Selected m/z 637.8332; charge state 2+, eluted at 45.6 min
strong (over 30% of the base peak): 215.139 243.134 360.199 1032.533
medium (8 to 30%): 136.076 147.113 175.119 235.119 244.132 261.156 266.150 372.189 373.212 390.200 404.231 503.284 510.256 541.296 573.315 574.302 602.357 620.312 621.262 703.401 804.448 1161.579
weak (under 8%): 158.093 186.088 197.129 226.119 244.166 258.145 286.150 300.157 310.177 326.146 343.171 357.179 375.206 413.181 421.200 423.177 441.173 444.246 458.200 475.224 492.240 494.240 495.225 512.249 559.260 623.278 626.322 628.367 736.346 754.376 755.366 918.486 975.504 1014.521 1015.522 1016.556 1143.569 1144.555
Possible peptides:
1. LEGGNTTVLENK	99%
Formula: C53H91N15O21 | Explained intensity: 47% | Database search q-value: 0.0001 | Protein match: Thioredoxin (732882, Q1HQB0) | Residues the ladder does not order: none
Assigned peaks: 147.113 = y1 | 215.139 = a2 | 243.134 = b2 | 244.132 = y2-17 | 261.156 = y2 | 300.157 = b3 | 357.179 = b4 | 372.189 = y3-18 | 390.200 = y3 | 503.284 = y4 | 602.357 = y5 | 703.401 = y6 | 754.376 = b8-18 | 755.366 = b8-17 | 804.448 = y7 | 918.486 = y8 | 975.504 = y9 | 1014.521 = b10 | 1015.522 = y10-17 | 1032.533 = y10 | 1143.569 = y11-18 | 1144.555 = y11-17 | 1161.579 = y11

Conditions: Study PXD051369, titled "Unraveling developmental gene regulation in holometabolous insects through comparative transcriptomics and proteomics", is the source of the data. Sampled organism(s): Bombyx mori. Experimental condition: material: whole animal; time: egg, freshly laid (white); stage: egg. enzyme=trypsin. Measured on Orbitrap Exploris 480 (HCD).